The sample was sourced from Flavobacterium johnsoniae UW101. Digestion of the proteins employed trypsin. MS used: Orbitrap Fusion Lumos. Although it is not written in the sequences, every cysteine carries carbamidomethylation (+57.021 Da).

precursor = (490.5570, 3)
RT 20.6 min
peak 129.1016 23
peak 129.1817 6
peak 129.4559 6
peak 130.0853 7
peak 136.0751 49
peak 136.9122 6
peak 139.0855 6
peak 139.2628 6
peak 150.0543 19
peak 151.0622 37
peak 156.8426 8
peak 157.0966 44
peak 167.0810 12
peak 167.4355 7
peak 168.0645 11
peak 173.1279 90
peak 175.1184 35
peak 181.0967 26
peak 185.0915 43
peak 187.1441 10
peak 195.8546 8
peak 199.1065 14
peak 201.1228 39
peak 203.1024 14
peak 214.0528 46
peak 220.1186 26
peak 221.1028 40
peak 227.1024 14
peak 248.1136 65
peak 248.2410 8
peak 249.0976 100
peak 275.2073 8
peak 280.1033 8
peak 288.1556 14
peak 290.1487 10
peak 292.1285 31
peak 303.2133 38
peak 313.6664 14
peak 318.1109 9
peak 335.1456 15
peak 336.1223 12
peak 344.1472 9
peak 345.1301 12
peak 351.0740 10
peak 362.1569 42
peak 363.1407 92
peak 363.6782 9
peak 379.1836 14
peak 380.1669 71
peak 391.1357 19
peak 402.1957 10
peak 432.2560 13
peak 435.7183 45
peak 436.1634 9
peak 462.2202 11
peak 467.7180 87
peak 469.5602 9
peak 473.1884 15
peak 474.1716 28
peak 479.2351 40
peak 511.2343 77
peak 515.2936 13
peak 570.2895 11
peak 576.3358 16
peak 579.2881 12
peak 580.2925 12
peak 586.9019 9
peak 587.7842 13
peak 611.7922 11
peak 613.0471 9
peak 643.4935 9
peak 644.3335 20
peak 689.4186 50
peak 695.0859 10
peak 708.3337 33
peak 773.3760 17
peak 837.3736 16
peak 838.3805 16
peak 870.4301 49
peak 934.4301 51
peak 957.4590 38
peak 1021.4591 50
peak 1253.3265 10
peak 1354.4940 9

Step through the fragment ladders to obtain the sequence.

The neutral mass of the precursor (m/z 490.5570, 3+) is 1468.649 Da.

Take water plus a proton (19.018) as the start and read the y series from the C-terminus:
y1 175.1184: +156.1006 = R
y2 303.2133: +128.0949 = K
y3 432.2560: +129.0427 = E
y4 579.2881: +147.0321 = M(+15.99)
y5 708.3337: +129.0456 = E
y6 837.3736: +129.0399 = E
y7 934.4301: +97.0565 = P
y8 1021.4591: +87.0290 = S
The whole peptide (MH+) lies 448.20 above the last y ion, matching an unresolved gap

That gives <gap 448.20>SPEEM[+15.9949]EKR; these steps do not settle the rest.

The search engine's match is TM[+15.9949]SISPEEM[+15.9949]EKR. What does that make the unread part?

448.20: TM[+15.9949]SI, 448.199 by calculation
Its calculated mass is 1468.654 Da, and the precursor gives 1468.649.

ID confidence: 99%
Explained peaks: [(175.1184, "y1"), (185.0915, "b2-CH4SO"), (288.1556, "int(SIS)"), (290.1487, "y4(2+)"), (303.2133, "y2"), (318.1109, "b3-H2O"), (336.1223, "b3"), (432.2560, "y3"), (435.7183, "y7-CH4SO(2+)"), (467.7180, "y7(2+)"), (479.2351, "y8-CH4SO(2+)"), (511.2343, "y8(2+)"), (515.2936, "y4-CH4SO"), (579.2881, "y4"), (644.3335, "y5-CH4SO"), (708.3337, "y5"), (773.3760, "y6-CH4SO"), (837.3736, "y6"), (838.3805, "y6 isotope"), (870.4301, "y7-CH4SO"), (934.4301, "y7"), (957.4590, "y8-CH4SO"), (1021.4591, "y8")]